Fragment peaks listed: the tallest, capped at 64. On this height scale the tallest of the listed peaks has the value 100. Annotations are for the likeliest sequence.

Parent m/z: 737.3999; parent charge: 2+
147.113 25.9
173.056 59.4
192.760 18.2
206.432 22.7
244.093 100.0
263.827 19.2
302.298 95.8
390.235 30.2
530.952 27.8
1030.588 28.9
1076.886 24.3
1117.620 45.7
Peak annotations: 147.113 y1, 390.235 y4, 1030.588 y11, 1117.620 y12, 173.056 b2, 244.093 b3
Top hit: DGAISGATLNALTAAK
Conf.: 90%
Modified residues: none
Calculated mass: 1472.7835 Da
Precursor mass error: +1.2 ppm
Bond coverage: 6 of 15

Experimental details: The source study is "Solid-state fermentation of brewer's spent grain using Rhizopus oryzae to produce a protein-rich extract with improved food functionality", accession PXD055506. Organisms in this study: Hordeum vulgare and Rhizopus arrhizus. Brewer's spent grain, a brewing side stream, was fermented in solid state with the edible fungus Rhizopus oryzae to make a protein-rich extract for food use. Proteomics characterised the protein composition of raw and fermented spent grain and of protein extracts made from fermented and non-fermented grain, including different fermentation times. The sample: treatment: solid-state fermentation with Rhizopus oryzae; material: brewer's spent grain. The sample was digested using trypsin. MS/MS on Q Exactive HF, fragmentation by HCD.